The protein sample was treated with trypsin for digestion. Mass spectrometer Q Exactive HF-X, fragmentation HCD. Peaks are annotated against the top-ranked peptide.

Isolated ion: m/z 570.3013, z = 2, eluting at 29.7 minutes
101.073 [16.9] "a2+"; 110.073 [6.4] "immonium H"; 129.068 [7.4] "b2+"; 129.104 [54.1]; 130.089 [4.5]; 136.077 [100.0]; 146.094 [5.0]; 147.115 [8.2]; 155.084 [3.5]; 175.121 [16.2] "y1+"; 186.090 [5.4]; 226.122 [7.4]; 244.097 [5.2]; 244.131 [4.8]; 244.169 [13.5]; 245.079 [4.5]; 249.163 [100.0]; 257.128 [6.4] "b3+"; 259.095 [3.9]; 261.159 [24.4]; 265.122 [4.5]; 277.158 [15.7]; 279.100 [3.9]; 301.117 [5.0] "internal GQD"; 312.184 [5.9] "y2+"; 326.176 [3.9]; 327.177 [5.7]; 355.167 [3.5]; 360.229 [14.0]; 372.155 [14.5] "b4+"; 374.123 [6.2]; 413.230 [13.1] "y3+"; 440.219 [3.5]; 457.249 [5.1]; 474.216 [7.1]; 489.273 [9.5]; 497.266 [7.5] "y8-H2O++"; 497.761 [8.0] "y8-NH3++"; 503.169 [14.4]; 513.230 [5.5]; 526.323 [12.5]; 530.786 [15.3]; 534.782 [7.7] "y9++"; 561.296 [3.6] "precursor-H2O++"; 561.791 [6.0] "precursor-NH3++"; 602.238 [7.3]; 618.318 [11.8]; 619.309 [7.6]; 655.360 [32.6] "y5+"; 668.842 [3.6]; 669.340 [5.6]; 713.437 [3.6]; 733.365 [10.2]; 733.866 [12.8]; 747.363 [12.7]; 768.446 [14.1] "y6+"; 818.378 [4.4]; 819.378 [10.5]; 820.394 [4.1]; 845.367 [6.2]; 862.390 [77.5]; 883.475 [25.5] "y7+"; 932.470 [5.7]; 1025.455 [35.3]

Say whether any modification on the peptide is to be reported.
No.

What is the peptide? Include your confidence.
AGQDIELTHR [99%]
Looks chimeric with: IYDEEEVNK [z=2] - y1+ 147.12, y2+ 261.16, b2+ 277.16, y3+ 360.23, y4+ 489.27, y5+ 618.32, y6+ 747.36, y7+ 862.39, y8+ 1025.46